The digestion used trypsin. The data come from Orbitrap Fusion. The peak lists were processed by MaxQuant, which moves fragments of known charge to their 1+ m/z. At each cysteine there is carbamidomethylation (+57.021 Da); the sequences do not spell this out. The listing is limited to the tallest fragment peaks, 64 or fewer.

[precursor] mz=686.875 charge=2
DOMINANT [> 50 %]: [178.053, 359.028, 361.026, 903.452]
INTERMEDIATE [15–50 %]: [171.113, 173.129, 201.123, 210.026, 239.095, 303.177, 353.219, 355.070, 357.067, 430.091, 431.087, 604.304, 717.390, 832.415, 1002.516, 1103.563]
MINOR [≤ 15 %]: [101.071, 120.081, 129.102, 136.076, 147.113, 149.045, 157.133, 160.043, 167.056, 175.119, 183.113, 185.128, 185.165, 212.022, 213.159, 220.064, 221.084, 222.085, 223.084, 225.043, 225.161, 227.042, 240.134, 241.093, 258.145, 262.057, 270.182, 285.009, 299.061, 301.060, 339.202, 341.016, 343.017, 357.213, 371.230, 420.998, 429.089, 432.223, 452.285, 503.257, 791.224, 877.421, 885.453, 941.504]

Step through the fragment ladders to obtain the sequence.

The precursor is at m/z 686.875, its charge is 2+, and its neutral mass is 1371.735 Da.

y ladder from the C-terminus, baseline water + proton = 19.018:
y1 175.119: +156.101 = R
y2 303.177: +128.058 = Q
y3 432.223: +129.046 = E
y4 503.257: +71.034 = A
y5 604.304: +101.047 = T
y6 717.390: +113.086 = L/I
y7 832.415: +115.025 = D
y8 903.452: +71.037 = A
y9 1002.516: +99.064 = V
y10 1103.563: +101.047 = T
End of the y ladder to MH+: 269.18 = a gap that could be L/I + R

Beginning at a proton (1.007), read the b ions from the N-terminus:
b2 171.113: +170.106 = a gap that could be A + V, or G + L/I
b3 270.182: +99.069 = V
b4 371.230: +101.048 = T

Combined: [170.106]VTVADLTAEQR. These steps give only the mass of each gap. Read L as L or I.

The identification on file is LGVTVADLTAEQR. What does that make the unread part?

170.106 = LG (calculated 170.106)
Peptide mass: 1371.736 Da (calculated).

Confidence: 99%
Peaks accounted for: y1 175.12; y2 303.18; y3 432.22; y4 503.26; y5 604.30; y6 717.39; y7 832.42; y8 903.45; y9 1002.52; y10 1103.56; b2 171.11; b3 270.18; b4 371.23; y8-H2O 885.45; b4-H2O 353.22; b5-H2O 452.29; int. GVT-H2O 240.13; int. GVT 258.15; int. GVTV 357.21; imm. Q 101.07